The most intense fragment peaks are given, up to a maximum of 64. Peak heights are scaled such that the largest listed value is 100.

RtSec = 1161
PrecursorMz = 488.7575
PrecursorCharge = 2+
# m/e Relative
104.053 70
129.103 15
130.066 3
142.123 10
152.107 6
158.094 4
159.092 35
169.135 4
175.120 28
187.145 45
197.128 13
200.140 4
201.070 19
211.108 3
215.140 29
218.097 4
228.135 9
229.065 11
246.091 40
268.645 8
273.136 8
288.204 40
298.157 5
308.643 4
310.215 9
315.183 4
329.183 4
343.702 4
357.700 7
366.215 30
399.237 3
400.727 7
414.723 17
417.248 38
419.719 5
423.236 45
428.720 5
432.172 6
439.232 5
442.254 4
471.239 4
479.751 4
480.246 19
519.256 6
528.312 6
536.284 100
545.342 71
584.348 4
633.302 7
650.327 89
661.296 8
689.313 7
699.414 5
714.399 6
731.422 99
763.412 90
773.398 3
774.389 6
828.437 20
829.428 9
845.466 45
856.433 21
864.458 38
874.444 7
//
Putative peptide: MNWKELR
Est. probability: 99%
Modifications: none; Monoisotopic mass: 975.4960 Da; Precursor mass error: +4.5 ppm; Matched intensity: 51%; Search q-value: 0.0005; Order not shown by the fragments: none
Marked peaks: immonium M 104.053; y1-NH3 158.094; immonium W 159.092; y1 175.120; a2 218.097; b2-NH3 229.065; b2 246.091; y2 288.204; internal-WK 315.183; y5-NH3²⁺ 357.700; y5²⁺ 366.215; y3-H2O 399.237; y6-NH3²⁺ 414.723; y3 417.248; y6²⁺ 423.236; b3 432.172; precursor-H2O²⁺ 479.751; precursor-NH3²⁺ 480.246; y4-NH3 528.312; y4 545.342; b5 689.313; y5-NH3 714.399; y5 731.422; y6-NH3 828.437; y6 845.466

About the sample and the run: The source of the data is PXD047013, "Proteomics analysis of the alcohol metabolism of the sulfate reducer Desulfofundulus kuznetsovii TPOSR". The biological material was derived from Desulfofundulus sp. TPOSR. Sample conditions: strain: TPOSR (DSM 110707); genome: GCF_011393055.1; material: cells; treatment: lactate (20 mM) as electron donor; time: mid-exponential phase. The peptides come from proteins digested with trypsin. How were the spectra acquired? On Orbitrap Exploris 480, using HCD.